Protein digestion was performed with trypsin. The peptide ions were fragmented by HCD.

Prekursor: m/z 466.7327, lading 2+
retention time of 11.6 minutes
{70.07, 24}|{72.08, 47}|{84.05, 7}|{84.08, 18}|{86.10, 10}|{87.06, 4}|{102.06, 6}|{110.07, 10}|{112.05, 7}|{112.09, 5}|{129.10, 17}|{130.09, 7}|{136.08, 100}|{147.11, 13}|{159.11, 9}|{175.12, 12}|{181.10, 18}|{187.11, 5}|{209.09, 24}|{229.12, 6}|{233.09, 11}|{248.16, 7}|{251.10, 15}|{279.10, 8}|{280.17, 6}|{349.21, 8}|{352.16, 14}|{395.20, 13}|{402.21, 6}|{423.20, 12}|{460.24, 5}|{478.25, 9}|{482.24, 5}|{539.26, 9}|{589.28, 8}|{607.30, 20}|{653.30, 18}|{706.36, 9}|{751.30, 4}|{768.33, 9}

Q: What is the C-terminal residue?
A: That is lysine (K).

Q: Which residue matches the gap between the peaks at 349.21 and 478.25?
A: The residue mass of glutamate (E) is 129.04, which matches the gap of 129.04.

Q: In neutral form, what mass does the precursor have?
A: 931.451 Da, the result of (m/z minus 1.00728) times 2.

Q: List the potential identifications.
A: EPVEETTK - near certain

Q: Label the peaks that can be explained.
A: 70.07 -> Imm-P | 72.08 -> Imm-V | 84.05 -> Imm-E-H2O | 84.08 -> Imm-K-NH3 | 102.06 -> a1+ | 129.10 -> y1-H2O+ | 130.09 -> y1-NH3+ | 147.11 -> y1+ | 209.09 -> b2-H2O+ | 248.16 -> y2+ | 349.21 -> y3+ | 402.21 -> y7++ | 460.24 -> y4-H2O+ | 478.25 -> y4+ | 589.28 -> y5-H2O+ | 607.30 -> y5+ | 706.36 -> y6+
Looks chimeric with: YDNGSGYR, 2+, precursor 466.20. Ions: 175.12 -> y1+ | 279.10 -> b2+ | 395.20 -> y3+ | 482.24 -> y4+ | 539.26 -> y5+ | 653.30 -> y6+ | 768.33 -> y7+